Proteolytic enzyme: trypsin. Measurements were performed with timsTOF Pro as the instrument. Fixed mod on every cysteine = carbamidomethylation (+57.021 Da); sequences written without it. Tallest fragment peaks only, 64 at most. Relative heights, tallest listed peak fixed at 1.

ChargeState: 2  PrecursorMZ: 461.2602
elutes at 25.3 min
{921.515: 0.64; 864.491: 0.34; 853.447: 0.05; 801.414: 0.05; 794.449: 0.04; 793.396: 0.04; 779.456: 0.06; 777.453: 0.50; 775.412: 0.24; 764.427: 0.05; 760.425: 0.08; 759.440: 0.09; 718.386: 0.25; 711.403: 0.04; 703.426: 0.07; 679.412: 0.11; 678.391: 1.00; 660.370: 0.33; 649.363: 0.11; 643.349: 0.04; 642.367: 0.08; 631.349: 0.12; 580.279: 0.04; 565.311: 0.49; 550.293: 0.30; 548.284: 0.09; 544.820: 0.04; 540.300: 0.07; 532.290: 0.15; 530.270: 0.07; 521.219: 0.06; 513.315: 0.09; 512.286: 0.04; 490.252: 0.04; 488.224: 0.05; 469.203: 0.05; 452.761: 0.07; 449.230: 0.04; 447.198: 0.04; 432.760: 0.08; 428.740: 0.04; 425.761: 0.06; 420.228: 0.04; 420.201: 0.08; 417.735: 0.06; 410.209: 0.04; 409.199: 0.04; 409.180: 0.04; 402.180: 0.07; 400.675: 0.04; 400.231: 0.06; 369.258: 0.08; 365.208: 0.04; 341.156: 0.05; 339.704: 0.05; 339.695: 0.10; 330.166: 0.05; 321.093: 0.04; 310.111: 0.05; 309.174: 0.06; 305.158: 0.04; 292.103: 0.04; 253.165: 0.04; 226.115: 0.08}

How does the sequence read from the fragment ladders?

For precursor m/z 461.2602 and charge 2+: neutral mass 920.506 Da.

y series from the C-terminal end, starting value H2O + H+ (19.018):
y? 565.311: +546.293 = an unread stretch
y? 678.391: +113.080 = L/I
y? 777.453: +99.062 = V
y? 864.491: +87.038 = S
Taking the last y ion from MH+ leaves 57.02 = G

From a start of one proton (1.007), the b ions read from the N-terminal end:
b? 513.315: +512.308 = an unread stretch
b? 660.370: +147.055 = F
b? 775.412: +115.042 = D
Last b -> MH+ - H2O (whole peptide): 128.09 = K

Between the cleavages of b 513.315 and y 565.311, by the precursor mass: 156.11 = R

The match is GSVIRFDK (calculated mass 920.508 Da). Note that the steps do not separate L from I.

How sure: 0.99
Annotated peaks:
678.39	y5
921.52	precursor
777.45	y6
565.31	y4
864.49	y7
660.37	b6
775.41	b7
532.29	internal IRFD
548.28	y4-NH3
759.44	y6-H2O
513.32	b5
369.26	internal VIR
760.43	y6-NH3
226.12	b3-H2O
642.37	b6-H2O
339.70	y5^2+
643.35	b6-NH3